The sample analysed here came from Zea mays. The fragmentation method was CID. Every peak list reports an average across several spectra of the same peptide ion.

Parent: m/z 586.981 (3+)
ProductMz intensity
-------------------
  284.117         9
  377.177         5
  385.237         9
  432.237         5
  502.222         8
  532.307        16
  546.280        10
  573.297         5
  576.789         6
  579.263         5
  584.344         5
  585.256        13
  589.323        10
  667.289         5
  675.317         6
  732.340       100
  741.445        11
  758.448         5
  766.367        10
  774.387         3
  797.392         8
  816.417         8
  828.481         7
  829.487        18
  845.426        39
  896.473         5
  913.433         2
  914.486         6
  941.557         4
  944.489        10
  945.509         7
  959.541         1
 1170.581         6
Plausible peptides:
  VITAFGPEVIGENVEGK (prob. 99%)
Mods: none; Elemental formula: C79H127N19O26; Monoisotopic mass: 1757.9200 Da; Explained intensity: 66%; Residues the ladder does not order: V1-A4, P7-E8, V14-K17
Fragment ions: 284.117 = int GPE; 377.177 = int TAFG; 385.237 = b4; 432.237 = y4; 532.307 = b5; 546.280 = y5; 576.789 = y11-H2O++; 589.323 = b6; 675.317 = y6; 732.340 = y7; 845.426 = y8; 896.473 = b9-H2O; 914.486 = b9; 944.489 = y9; 1170.581 = y11